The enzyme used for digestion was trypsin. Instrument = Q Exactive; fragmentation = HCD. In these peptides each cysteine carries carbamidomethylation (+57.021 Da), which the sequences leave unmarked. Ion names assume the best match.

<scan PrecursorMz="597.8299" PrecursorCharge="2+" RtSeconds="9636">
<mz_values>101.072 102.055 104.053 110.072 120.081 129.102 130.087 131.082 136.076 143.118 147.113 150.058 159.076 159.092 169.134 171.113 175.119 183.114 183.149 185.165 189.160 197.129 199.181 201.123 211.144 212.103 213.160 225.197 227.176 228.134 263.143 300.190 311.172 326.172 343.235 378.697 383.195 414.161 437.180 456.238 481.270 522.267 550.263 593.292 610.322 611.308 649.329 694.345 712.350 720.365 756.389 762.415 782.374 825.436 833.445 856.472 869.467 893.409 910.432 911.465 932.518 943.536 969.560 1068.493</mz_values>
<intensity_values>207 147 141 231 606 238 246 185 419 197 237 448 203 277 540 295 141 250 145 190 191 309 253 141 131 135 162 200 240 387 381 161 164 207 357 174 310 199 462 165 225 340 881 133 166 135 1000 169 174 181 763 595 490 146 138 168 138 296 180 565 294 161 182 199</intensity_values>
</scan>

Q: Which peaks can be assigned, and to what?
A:
y8+ 911.47
y1+ 150.06
y2+ 263.14
b2+ 171.11
b9+ 932.52
imm(H) 110.07
a2+ 143.12
b7+ 720.37
y8++ 456.24
imm(M) 104.05
b8+ 833.45

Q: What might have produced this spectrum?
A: LGIPDSHIVLM - 99%

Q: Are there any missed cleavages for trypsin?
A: It has none.

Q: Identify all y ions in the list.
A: y1, y2 and y8.